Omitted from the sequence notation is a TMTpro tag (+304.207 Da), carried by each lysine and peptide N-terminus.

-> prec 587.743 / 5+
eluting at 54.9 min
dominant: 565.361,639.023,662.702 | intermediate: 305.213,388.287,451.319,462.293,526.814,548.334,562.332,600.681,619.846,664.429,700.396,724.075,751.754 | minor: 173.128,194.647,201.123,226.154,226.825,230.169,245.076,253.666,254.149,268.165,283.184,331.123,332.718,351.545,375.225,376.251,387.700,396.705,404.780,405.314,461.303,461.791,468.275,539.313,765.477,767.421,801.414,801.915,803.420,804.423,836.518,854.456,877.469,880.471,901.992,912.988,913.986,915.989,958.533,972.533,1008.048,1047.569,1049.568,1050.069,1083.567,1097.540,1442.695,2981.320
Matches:
* AKDEADEKDAIATVNK (almost certain, 99%)
PTMs: only the fixed ones
Cleavages seen: 14 of 15
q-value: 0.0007
Neutral mass: 2933.679 Da
Order not fixed by the main ion series: E7-K8
Identified fragments: 173.128 (int. TV-CO), 201.123 (int. TV), 245.076 (int. DE), 283.184 (y2++), 305.213 (cleaved tag), 332.718 (y3++), 376.251 (b1), 404.780 (b2++), 451.319 (y1), 462.293 (b3++), 526.814 (b4++), 548.334 (y2-NH3), 562.332 (b5++), 565.361 (y2), 600.681 (b8+++), 619.846 (b6++), 639.023 (b9+++), 662.702 (b10+++), 664.429 (y3), 700.396 (b11+++), 724.075 (b12+++), 765.477 (y4), 836.518 (y5)

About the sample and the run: The protease used was trypsin. Run on Orbitrap Fusion Lumos.